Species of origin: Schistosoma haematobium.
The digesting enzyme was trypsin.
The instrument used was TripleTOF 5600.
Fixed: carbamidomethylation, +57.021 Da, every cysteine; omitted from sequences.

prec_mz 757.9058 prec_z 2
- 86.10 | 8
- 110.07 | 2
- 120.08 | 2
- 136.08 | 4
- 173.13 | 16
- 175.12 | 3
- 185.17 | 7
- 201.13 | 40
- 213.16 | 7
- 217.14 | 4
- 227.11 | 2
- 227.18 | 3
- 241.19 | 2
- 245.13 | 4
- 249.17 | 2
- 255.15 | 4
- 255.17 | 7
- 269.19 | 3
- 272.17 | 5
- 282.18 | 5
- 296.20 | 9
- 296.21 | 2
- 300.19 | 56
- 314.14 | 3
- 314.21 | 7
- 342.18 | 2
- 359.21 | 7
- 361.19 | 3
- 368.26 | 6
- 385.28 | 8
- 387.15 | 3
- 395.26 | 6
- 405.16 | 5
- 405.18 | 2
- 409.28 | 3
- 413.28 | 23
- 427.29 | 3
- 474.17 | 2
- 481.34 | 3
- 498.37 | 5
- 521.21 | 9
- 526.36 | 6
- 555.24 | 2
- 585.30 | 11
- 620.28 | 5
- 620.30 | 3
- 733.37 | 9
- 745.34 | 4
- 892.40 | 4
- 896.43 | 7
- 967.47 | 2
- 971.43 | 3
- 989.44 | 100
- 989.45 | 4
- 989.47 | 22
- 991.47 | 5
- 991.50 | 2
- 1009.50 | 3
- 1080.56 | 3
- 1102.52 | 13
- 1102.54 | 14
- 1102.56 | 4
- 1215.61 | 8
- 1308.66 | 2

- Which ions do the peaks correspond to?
  y1 +R 175.12, y2 +P 272.17, y3 +S 359.21, y5 +PE 585.30, y6 +C 745.34, y7 +F 892.40, y8 +P 989.45, y9 +L 1102.54, y10 +I 1215.61, b2 +SL 201.13, b3 +V 300.19, b4 +I 413.28, b5 +L 526.36, y2-NH3 255.15, y3-NH3 342.18, y8-H2O 971.43, b3-H2O 282.18, b4-H2O 395.26, a2 173.13, a4 385.28, a5 498.37, internal-LV 213.16, internal-PF-CO 217.14, internal-PF 245.13, internal-PES 314.14, internal-PFC 405.16, internal-CPES 474.17, Imm-L/I 86.10

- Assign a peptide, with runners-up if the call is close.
  SLVILPFCPESPR
Confidence: 99%

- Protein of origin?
  Solute carrier family 2, facilitated glucose transporter member 1 (MS3_02545, A0A095BYW7), residues 199 to 211 (shared; other genes: 1).

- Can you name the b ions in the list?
  b2, b3, b4 and b5.

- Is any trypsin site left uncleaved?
  Zero missed sites.